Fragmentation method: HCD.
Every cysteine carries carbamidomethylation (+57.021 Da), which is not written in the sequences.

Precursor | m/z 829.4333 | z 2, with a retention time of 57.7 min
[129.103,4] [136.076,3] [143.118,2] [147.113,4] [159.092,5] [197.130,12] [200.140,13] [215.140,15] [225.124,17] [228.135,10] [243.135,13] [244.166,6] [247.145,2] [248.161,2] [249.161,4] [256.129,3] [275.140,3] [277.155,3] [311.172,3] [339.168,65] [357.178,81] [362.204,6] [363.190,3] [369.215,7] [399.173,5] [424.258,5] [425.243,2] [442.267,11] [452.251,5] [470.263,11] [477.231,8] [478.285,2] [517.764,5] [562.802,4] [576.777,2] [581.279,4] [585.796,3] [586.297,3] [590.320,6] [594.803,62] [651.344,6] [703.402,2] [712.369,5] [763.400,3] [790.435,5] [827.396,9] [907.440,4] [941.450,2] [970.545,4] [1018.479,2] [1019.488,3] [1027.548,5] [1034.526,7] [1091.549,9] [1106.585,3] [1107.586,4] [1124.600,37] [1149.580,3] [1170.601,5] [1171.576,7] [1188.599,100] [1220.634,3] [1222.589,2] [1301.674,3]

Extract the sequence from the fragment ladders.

Given a precursor m/z of 829.4333 and a charge of 2+, the neutral mass equals 1656.852 Da.

For the y series, read from the C-terminus and start from water plus a proton (19.018):
y1 147.113: +128.095 = K
y2 248.161: +101.048 = T
y3 362.204: +114.043 = N
y4 477.231: +115.027 = D
y5 590.320: +113.089 = L/I
y6 703.402: +113.082 = L/I
y7 790.435: +87.033 = S
y9 1034.526: +244.091 = possibly M(+15.99) + P (order not shown)
y10 1091.549: +57.023 = G
y11 1188.599: +97.050 = P
y12 1301.674: +113.075 = L/I
MH+ minus the last y ion: 356.19 = a stretch of undetermined residues

b-ion ladder, read starting at the N-terminus, from a single proton (1.007):
b2 243.135: +242.128 = possibly E + L/I, or K + N (order not shown)
b3 357.178: +114.043 = N
b4 470.263: +113.085 = L/I

Result: <gap 242.128>NLPG<gap 244.091>SLLDNTK, incomplete where a mass is shown. I and L are not distinguished.

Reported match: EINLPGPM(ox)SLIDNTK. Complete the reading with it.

The gap of 242.128 is EI, calculated 242.127.
The gap of 244.091 is PM(ox), calculated 244.088.
Its calculated mass is 1656.839 Da, and the precursor gives 1656.852.

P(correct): 0.99
Assignments: 129.103 = y1-H2O; 147.113 = y1; 200.140 = int IN-CO; 215.140 = a2; 225.124 = b2-H2O; 228.135 = int IN; 243.135 = b2; 248.161 = y2; 339.168 = b3-H2O; 357.178 = b3; 362.204 = y3; 399.173 = int PGPM(ox); 442.267 = a4; 452.251 = b4-H2O; 470.263 = b4; 477.231 = y4; 517.764 = y9++; 562.802 = y11-CH4SO++; 585.796 = y11-H2O++; 586.297 = y11-H2O++ M+1; 590.320 = y5; 594.803 = y11++; 651.344 = y12++; 703.402 = y6; 790.435 = y7; 1027.548 = y10-CH4SO; 1034.526 = y9; 1091.549 = y10; 1124.600 = y11-CH4SO; 1171.576 = y11-NH3; 1188.599 = y11; 1301.674 = y12